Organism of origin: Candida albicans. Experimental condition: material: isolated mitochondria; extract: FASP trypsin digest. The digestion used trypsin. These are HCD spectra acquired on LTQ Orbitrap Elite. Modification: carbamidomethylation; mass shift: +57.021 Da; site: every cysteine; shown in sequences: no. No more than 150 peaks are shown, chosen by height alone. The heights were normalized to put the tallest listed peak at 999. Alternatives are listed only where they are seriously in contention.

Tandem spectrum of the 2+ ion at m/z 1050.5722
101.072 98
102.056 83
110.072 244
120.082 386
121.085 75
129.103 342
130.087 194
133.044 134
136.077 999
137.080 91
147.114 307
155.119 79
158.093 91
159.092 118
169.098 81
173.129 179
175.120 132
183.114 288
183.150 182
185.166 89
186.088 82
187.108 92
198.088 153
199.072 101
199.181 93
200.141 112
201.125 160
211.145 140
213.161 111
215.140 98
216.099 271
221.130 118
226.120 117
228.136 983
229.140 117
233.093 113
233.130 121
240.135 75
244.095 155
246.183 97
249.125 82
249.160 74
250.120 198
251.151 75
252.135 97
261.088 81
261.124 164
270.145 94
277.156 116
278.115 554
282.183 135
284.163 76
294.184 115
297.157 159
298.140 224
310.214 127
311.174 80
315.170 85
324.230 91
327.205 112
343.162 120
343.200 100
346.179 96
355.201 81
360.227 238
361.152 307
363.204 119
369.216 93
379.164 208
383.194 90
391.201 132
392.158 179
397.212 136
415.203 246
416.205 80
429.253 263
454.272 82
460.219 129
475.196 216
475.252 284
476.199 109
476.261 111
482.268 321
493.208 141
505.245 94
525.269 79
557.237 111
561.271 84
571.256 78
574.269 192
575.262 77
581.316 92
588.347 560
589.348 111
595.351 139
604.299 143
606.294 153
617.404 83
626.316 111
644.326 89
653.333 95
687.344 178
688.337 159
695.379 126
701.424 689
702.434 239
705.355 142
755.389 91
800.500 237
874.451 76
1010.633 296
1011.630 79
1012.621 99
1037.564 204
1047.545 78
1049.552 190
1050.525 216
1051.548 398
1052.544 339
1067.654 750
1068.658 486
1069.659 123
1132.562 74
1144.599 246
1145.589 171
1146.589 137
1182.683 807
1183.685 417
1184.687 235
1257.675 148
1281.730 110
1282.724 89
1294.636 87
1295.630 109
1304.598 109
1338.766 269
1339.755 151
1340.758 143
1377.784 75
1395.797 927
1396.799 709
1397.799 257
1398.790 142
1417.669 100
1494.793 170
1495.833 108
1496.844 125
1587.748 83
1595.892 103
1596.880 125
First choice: INYNTVGGVN[+0.9840]GPLVILDNVK
Assignment confidence: 0.99
Modified residues: deamidation on N10
Molecular formula: C94H154N24O30
Bond coverage: 15 of 19
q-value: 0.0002
Peak identities: 147.114 y1, 246.183 y2, 360.227 y3, 475.252 y4, 701.424 y6, 800.500 y7, 1010.633 y9, 1067.654 y10, 1182.683 y11, 1338.766 y13, 1395.797 y14, 228.136 b2, 391.201 b3, 505.245 b4, 606.294 b5, 705.355 b6, 129.103 y1-H2O, 130.087 y1-NH3, 343.200 y3-NH3, 1377.784 y14-H2O, 687.344 b6-H2O, 688.337 b6-NH3, 1494.793 b15-H2O, 200.141 a2, 363.204 a3, 173.129 TV-CO internal, 183.114 TV-H2O internal, 183.150 PL-CO internal, 185.166 LV-CO internal, 198.088 NT-H2O internal, 201.125 TV internal, 211.145 PL internal, 213.161 LV internal, 216.099 NT internal, 250.120 NY-CO internal, 278.115 NY internal, 297.157 NTV-H2O internal, 310.214 PLV internal, 315.170 NTV internal, 343.162 LDN internal, 361.152 YNT-H2O internal, 379.164 YNT internal, 383.194 N[+0.9840]GPL internal, 392.158 NYN internal, 493.208 NYNT internal, 136.077 imm(Y), 137.080 imm(Y) 13C, 229.140 b2 13C, 702.434 y6 13C, 1011.630 y9 13C, 1068.658 y10 13C, 1069.659 y10 13C2, 1183.685 y11 13C, 1184.687 y11 13C2, 1396.799 y14 13C, 1397.799 y14 13C2